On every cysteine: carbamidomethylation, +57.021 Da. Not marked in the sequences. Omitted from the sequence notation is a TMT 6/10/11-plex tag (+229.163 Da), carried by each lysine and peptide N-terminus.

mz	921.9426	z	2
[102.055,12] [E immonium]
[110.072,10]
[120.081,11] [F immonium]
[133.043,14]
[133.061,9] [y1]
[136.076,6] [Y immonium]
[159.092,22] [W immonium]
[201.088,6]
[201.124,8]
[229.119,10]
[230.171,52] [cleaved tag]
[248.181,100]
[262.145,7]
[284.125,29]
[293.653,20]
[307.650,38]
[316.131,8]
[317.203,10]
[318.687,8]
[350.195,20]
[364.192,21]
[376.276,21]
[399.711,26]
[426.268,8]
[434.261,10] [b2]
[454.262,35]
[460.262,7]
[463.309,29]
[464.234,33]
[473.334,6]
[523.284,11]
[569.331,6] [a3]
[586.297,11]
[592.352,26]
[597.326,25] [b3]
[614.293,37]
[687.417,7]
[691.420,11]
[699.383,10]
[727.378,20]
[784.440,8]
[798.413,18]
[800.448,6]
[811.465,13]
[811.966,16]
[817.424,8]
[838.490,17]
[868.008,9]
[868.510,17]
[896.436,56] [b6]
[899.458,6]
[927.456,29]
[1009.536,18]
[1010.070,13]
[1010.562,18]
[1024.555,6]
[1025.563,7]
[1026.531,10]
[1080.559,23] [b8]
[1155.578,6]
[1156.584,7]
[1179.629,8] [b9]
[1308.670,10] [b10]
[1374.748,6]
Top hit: GFYPSDIAVEWESN (99%)
PTMs: only the fixed ones
Molecular formula: C82[13C]4H120N17[15N]O27
Calculated mass: 1841.8675 Da
Precursor error: +1.7 ppm
Share of listed intensity explained: 23%
Bonds covered: 7 of 13
Measured neutral mass: 1841.871 Da
Peptide ends: one end was not made by the enzyme

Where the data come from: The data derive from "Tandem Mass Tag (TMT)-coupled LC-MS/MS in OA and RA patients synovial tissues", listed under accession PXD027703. The sample originates from Homo sapiens. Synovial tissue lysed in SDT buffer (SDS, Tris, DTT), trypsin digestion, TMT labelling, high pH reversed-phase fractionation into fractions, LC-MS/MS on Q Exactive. Digestion: trypsin. Mass spectrometer: Q Exactive. Fragmentation method: HCD.